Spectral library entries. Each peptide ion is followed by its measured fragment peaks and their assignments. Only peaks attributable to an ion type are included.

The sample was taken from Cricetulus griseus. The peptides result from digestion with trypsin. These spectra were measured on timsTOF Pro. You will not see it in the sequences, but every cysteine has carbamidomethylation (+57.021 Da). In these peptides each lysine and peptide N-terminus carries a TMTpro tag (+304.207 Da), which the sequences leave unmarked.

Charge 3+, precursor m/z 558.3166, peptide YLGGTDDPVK
136.073: 411 <imm. Y>
305.215: 279 <cleaved tag>
440.280: 395 <a1>
451.319: 1000 <y1>
468.277: 832 <b1>
550.384: 401 <y2>
553.365: 129 <a2>
581.362: 371 <b2>
638.386: 342 <b3>
647.439: 304 <y3>
667.414: 60 <a4>
695.406: 428 <b4>
778.435: 94 <b5-H2O>
796.456: 76 <b5>
1026.506: 104 <b7>
Confidence in the match: 99%